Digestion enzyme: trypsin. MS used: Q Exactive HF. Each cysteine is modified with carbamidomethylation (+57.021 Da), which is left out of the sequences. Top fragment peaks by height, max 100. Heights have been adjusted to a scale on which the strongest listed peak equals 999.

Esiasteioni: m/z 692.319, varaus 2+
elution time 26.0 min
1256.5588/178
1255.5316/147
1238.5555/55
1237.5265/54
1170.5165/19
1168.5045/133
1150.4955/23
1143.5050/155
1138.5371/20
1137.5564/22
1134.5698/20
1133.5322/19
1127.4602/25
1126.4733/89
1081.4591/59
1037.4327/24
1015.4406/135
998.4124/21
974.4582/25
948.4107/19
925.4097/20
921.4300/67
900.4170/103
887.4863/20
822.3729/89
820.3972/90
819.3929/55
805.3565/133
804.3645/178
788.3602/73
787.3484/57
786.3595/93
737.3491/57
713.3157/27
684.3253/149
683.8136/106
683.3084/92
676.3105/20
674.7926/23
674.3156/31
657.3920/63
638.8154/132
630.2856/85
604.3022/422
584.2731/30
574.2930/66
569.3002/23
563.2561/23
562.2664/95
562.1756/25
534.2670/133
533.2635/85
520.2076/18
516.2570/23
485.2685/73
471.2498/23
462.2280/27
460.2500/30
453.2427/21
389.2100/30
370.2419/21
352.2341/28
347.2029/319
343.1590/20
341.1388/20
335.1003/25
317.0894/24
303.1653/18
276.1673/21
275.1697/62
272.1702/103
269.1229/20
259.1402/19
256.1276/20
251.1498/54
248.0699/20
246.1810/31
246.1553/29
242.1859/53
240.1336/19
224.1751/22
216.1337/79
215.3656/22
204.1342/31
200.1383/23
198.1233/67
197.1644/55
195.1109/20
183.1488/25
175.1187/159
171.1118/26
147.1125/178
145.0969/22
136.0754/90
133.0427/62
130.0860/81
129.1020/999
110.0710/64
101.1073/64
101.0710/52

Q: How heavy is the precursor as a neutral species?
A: 1382.623 Da, calculated as (m/z − 1.00728) × 2.

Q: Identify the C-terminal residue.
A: Arginine, written R.

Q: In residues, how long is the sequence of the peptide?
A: 12 residues long.

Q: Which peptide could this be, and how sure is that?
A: KSSCVW(diox)AADATR - 90%

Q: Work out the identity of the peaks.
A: 101.1073: a1; 133.0427: immonium C(cam); 175.1187: y1; 198.1233: b2-H2O; 216.1337: b2; 259.1402: y2-NH3; 275.1697: a3; 276.1673: y2; 303.1653: b3; 317.0894: SSC-H2O internal; 335.1003: SSC internal; 347.2029: y3; 462.2280: y4; 533.2635: y5; 534.2670: a5; 562.2664: b5; 604.3022: y6; 683.3084: prec-H2O++; 683.8136: prec-H2O++ isotope; 804.3645: y7-H2O; 822.3729: y7; 921.4300: y8; 1037.4327: b9; 1081.4591: y9; 1150.4955: y10-H2O; 1168.5045: y10; 1237.5265: y11-H2O; 1255.5316: y11

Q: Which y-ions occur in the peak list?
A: y1, y2, y3, y4, y5, y6, y7, y8, y9, y10 and y11.

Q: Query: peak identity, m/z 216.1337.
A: The signal at m/z 216.1337 is annotated b2: the first 2 residues (KS), charge 1+.

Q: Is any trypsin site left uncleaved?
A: 1, on the C-terminal side of K1.